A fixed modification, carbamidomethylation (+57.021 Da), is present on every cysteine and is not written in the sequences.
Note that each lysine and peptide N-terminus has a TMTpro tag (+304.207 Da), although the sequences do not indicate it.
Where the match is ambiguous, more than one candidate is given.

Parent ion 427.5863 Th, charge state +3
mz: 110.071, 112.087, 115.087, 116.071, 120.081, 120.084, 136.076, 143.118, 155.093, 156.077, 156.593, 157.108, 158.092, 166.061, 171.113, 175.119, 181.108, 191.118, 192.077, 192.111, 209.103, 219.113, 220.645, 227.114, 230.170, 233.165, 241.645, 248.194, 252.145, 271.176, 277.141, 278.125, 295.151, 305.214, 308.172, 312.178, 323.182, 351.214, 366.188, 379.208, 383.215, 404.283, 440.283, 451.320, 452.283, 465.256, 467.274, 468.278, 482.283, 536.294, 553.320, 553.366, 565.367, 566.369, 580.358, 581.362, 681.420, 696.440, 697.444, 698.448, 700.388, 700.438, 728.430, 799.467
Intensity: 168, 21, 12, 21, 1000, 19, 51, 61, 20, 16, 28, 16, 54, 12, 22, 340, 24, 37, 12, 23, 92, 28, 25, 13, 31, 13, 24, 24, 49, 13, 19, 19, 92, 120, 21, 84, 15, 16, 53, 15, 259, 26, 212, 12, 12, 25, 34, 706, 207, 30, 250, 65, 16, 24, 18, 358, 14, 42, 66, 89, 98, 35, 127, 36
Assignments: 175.12 = y1 +R, 312.18 = y2 +H, 156.59 = y2(2+), 383.22 = y3 +A, 192.11 = y3(2+), 482.28 = y4 +V, 241.65 = y4(2+), 553.32 = y5 +A, 700.39 = y6 +F, 468.28 = b1 +Y, 581.36 = b2 +I, 728.43 = b3 +F, 799.47 = b4 +A, 157.11 = y1-H2O, 158.09 = y1-NH3, 295.15 = y2-NH3, 366.19 = y3-NH3, 465.26 = y4-NH3, 536.29 = y5-NH3, 440.28 = a1, 553.37 = a2, 700.44 = a3, 143.12 = internal AV-CO, 171.11 = internal AV, 181.11 = internal AH-CO, 191.12 = internal FA-CO, 209.10 = internal AH, 219.11 = internal FA, 308.17 = internal VAH, 379.21 = internal AVAH, 110.07 = imm H, 112.09 = imm R-NH3, 120.08 = imm F, 136.08 = imm Y, 305.21 = tag ion
Suggested sequence: YIFAVAHR (confidence 99%)
PTMs: only the fixed ones
Elemental formula: C55[13C]7H94N14[15N]2O13
Theoretical neutral mass: 1279.7362 Da
Share of listed intensity explained: 87%
Bonds covered: 7 of 7
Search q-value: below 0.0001
Source protein: NADH dehydrogenase [ubiquinone] 1 alpha subcomplex subunit 9, mitochondrial (NDUFA9, Q16795)
Location: 279-286
Neutral mass: 1279.737 Da
Residues whose order the peaks leave open: none

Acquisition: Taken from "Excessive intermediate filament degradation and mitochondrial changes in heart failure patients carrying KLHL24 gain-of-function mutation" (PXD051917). Sample organism: Homo sapiens. The proteins underwent trypsin digestion. MS instrument: Orbitrap Exploris 480 | fragmentation: HCD.